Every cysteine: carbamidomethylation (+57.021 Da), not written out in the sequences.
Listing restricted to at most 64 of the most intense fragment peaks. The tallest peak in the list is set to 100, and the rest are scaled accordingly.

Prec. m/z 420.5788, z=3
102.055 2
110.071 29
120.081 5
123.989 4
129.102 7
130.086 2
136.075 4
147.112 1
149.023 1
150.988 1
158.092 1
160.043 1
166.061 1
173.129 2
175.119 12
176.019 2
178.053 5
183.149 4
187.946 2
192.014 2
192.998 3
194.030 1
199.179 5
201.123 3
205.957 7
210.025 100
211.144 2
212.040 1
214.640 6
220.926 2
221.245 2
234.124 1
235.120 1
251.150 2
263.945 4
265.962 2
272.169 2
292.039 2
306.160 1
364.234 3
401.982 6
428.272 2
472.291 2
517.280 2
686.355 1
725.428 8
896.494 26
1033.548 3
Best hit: ILHPIEEPRR, secure, 99%
Mods: none
Molecular formula: C56H94N18O15
Matched intensity: 32%
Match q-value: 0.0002
Observed mass: 1258.715 Da
Residues the ladder does not order: P4-I5, P8-R9
Fragment assignments: {"110.071": "imm H", "896.494": "y7", "175.119": "y1", "214.640": "y3^2", "199.179": "a2", "364.234": "b3", "1033.548": "y8", "428.272": "y3", "517.280": "y8^2", "102.055": "imm E", "686.355": "y5", "158.092": "y1-NH3"}

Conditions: Proteins were cut into peptides with trypsin. Analysis was carried out on Orbitrap Fusion. Multiply charged fragments may be listed at their singly charged m/z, since the data were charge-deconvoluted.